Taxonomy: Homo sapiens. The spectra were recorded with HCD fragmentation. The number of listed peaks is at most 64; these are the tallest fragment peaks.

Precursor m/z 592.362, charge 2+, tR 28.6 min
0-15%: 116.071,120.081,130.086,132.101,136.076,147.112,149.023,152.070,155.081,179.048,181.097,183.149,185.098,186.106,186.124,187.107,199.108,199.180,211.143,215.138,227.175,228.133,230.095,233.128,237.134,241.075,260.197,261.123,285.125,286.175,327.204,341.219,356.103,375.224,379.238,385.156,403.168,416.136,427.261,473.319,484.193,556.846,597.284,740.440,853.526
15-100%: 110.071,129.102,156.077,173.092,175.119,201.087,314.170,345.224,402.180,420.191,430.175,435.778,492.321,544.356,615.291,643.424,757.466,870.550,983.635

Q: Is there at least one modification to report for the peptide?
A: Nope.

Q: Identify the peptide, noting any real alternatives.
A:
1. AEILNVAKGIR (very high, 99%)

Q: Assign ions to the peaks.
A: 175.119 y1 | 345.224 y3 | 473.319 y4 | 544.356 y5 | 643.424 y6 | 757.466 y7 | 379.238 y7^2 | 870.550 y8 | 435.778 y8^2 | 983.635 y9 | 492.321 y9^2 | 556.846 y10^2 | 201.087 b2 | 314.170 b3 | 740.440 y7-NH3 | 853.526 y8-NH3 | 173.092 a2 | 286.175 a3 | 186.124 internal-KG | 199.180 internal-IL-CO | 227.175 internal-IL | 228.133 internal-LN | 327.204 internal-LNV | 341.219 internal-ILN

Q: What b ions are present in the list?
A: b2 and b3.

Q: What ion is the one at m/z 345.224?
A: m/z 345.224 corresponds to y3, i.e. the last 3 residues (GIR), charge 1+.

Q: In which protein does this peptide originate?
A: Collagen alpha-1(XVIII) chain (COL18A1, P39060), residues 112 to 122.

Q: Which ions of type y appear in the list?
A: y1, y3, y4, y5, y6, y7, y8, y9 and y10.